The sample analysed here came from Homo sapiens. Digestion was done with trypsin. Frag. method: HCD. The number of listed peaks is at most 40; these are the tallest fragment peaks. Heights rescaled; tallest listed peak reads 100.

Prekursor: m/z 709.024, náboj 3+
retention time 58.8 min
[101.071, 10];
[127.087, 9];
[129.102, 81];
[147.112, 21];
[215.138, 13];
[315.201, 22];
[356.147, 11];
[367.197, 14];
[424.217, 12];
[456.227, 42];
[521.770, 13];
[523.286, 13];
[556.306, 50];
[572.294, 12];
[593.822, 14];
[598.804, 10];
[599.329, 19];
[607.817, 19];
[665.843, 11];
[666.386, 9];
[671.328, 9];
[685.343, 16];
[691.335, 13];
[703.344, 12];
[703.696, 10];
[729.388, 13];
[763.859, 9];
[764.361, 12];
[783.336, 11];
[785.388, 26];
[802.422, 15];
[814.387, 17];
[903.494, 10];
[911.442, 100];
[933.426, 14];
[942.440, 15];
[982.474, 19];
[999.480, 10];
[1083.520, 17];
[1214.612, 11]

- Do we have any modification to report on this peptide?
  None to report.

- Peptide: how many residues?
  It contains 20 residues.

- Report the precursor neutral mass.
  Taking the proton mass 1.00728 off the m/z and then multiplying by 3 gives 2124.050 Da.

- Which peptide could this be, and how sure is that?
  1) KLELDGEKETAPEEPGSPAK (confidence 99%)

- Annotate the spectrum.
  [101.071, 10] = ?;
[127.087, 9] = ?;
[129.102, 81] = y1-H2O;
[147.112, 21] = y1;
[215.138, 13] = ?;
[315.201, 22] = y3;
[356.147, 11] = ?;
[367.197, 14] = ?;
[424.217, 12] = ?;
[456.227, 42] = y9++;
[521.770, 13] = b9++;
[523.286, 13] = ?;
[556.306, 50] = y6;
[572.294, 12] = b10++;
[593.822, 14] = ?;
[598.804, 10] = b11-H2O++;
[599.329, 19] = b5;
[607.817, 19] = b11++;
[665.843, 11] = ?;
[666.386, 9] = ?;
[671.328, 9] = ?;
[685.343, 16] = y7;
[691.335, 13] = ?;
[703.344, 12] = p-NH3+++;
[703.696, 10] = ?;
[729.388, 13] = ?;
[763.859, 9] = y15++;
[764.361, 12] = y15++ M+1;
[783.336, 11] = ?;
[785.388, 26] = b14++;
[802.422, 15] = ?;
[814.387, 17] = y8;
[903.494, 10] = ?;
[911.442, 100] = y9;
[933.426, 14] = y18-H2O++;
[942.440, 15] = y18++;
[982.474, 19] = y10;
[999.480, 10] = ?;
[1083.520, 17] = y11;
[1214.612, 11] = b11